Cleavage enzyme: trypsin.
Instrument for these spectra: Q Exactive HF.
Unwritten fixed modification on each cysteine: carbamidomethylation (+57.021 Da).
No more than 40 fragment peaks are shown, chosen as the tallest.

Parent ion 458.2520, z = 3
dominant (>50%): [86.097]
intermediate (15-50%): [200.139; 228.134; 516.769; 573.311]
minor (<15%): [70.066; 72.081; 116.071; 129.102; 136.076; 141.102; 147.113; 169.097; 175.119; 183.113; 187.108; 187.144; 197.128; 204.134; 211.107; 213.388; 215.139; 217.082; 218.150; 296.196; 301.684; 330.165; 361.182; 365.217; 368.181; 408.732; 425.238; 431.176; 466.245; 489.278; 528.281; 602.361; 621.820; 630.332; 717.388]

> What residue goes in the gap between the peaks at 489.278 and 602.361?
Observed 113.083, residue mass 113.084, matched to leucine or isoleucine (L/I).

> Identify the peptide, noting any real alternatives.
LNITDVDLKGER 99%

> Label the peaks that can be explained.
72.081 is V immonium | 86.097 is L/I immonium | 175.119 is y1 | 187.144 is int IT-CO | 197.128 is int IT-H2O | 200.139 is a2 | 211.107 is b2-NH3 | 215.139 is int IT | 217.082 is int TD | 228.134 is b2 | 301.684 is y5++ | 330.165 is int ITD | 361.182 is y3 | 408.732 is y7++ | 425.238 is b4-NH3 | 431.176 is int TDVD | 466.245 is y8++ | 489.278 is y4 | 516.769 is y9++ | 573.311 is y10++ | 602.361 is y5 | 621.820 is y11-NH3++ | 630.332 is y11++ | 717.388 is y6

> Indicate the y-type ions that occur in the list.
y1, y3, y4, y5, y6, y7, y8, y9, y10 and y11.

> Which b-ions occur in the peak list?
b2.

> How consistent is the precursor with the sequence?
m/z calculated: 458.2525. Resulting error: -1.2 ppm.

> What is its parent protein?
Phosphoglycerate kinase (CNAG_03358, J9VQN8), residues 7 to 18.